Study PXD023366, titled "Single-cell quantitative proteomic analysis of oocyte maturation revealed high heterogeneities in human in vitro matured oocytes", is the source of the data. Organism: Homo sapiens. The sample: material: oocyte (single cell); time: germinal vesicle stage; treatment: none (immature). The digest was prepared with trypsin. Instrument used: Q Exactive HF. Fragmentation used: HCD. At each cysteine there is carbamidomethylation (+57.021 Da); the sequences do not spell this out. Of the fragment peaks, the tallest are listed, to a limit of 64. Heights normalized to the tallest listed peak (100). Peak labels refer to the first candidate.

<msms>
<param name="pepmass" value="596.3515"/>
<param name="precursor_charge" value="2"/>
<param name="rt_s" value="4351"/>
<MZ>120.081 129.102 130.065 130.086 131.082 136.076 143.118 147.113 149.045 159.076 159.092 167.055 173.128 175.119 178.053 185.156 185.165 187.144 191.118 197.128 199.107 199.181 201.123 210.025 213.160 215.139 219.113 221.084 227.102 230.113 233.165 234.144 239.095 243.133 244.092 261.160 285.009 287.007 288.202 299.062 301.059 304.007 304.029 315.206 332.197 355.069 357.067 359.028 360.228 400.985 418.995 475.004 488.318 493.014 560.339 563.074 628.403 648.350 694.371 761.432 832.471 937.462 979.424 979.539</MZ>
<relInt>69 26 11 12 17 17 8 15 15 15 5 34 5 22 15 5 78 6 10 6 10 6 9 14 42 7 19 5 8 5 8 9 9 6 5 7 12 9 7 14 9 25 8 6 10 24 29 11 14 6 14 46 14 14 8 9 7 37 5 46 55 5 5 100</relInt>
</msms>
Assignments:
mz,ion
175.119,y1
288.202,y2
488.318,y4
648.350,y5
761.432,y6
832.471,y7
979.539,y8
213.160,b2
360.228,b3
185.165,a2
173.128,int. SL-CO
191.118,int. FA-CO
201.123,int. SL
219.113,int. FA
233.165,int. LF-CO
261.160,int. LF
332.197,int. LFA
120.081,imm. F
Best match: VLFALCSLLR
Confidence: 99%
Modified residues: only the fixed ones
Precursor mass error: +3.3 ppm
Explained intensity: 50%
Cleavages seen: 7 of 9
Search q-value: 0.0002
Residues the ladder does not order: V1-L2, S7-L8